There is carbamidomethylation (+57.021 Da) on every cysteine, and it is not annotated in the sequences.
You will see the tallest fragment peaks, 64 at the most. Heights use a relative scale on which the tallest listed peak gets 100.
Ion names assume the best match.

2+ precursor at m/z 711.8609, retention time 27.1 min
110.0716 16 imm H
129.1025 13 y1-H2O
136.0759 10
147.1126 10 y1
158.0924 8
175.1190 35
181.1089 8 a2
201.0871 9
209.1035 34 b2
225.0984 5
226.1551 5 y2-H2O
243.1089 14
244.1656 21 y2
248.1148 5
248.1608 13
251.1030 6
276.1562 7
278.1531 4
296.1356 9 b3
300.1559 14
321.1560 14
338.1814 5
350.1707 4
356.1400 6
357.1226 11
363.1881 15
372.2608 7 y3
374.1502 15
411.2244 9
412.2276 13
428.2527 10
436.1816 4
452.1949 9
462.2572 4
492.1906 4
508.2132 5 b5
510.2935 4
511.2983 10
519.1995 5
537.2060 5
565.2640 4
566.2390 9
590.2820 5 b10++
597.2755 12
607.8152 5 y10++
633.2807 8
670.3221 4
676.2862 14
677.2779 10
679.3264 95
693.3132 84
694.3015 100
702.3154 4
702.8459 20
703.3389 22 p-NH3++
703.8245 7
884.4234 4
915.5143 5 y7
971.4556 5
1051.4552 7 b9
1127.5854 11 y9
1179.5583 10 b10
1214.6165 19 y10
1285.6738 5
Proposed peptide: HASPDKWNDKPK
Conf.: very strong
Mods: none; Backbone bonds with an ion: 6 of 11; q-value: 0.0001; Protein match: Chromosome alignment-maintaining phosphoprotein 1 (CHAMP1, Q96JM3); Position in protein: 85-96; Organism: Homo sapiens; Precursor neutral mass: 1421.707 Da; Residues whose order the peaks leave open: H1-A2, P4-D5, K6-D9

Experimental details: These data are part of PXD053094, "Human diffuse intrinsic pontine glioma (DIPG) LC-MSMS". The sample was obtained from Homo sapiens. Sample conditions: material: anti-Flag immunoprecipitate from whole-cell lysate; extract: Flag affinity pull-down, SDS-PAGE gel bands. For digestion, trypsin was used. Spectra were acquired by HCD fragmentation; the instrument was Q Exactive HF.